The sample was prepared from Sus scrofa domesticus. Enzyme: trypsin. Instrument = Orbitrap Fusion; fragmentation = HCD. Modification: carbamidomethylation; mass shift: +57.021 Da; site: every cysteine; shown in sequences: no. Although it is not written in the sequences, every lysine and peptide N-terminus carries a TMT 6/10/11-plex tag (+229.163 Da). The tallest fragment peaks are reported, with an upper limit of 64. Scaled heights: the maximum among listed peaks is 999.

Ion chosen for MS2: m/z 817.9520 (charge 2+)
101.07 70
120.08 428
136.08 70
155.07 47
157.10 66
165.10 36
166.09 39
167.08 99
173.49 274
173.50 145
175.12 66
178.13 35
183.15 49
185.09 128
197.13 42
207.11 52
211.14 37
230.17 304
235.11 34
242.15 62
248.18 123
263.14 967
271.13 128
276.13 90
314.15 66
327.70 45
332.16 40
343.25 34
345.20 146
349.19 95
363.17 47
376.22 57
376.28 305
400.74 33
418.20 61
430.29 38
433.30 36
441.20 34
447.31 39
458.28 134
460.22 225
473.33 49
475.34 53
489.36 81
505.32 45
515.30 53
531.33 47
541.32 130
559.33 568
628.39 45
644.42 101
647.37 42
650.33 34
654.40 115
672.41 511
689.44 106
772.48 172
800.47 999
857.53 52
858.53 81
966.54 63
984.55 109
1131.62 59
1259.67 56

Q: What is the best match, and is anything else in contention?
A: DLTIQPSFQLPF, firm, 99%

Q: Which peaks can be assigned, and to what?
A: 800.47 [b5], 263.14 [y2], 559.33 [b3], 672.41 [b4], 120.08 [immonium F], 230.17 [intact tag], 460.22 [internal QPSF], 772.48 [a5], 345.20 [b1], 458.28 [b2], 541.32 [b3-H2O], 185.09 [internal PS], 654.40 [b4-H2O], 984.55 [b7], 644.42 [a4], 167.08 [internal PS-H2O], 276.13 [internal FQ], 101.07 [immonium Q], 157.10 [internal PS-CO], 314.15 [internal PSF-H2O], 966.54 [b7-H2O], 242.15 [internal IQ], 1131.62 [b8], 376.22 [y3], 1259.67 [b9], 207.11 [internal SF-CO], 183.15 [internal LP-CO], 363.17 [internal SFQ], 531.33 [a3], 332.16 [internal PSF], 166.09 [y1], 430.29 [a2], 211.14 [internal LP], 235.11 [internal SF]

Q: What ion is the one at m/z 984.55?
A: What appears at m/z 984.55 is b7, namely the first 7 residues (DLTIQPS), charge 1+.

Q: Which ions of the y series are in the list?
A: y1, y2 and y3.

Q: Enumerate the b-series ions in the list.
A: b1, b2, b3, b4, b5, b7, b8 and b9.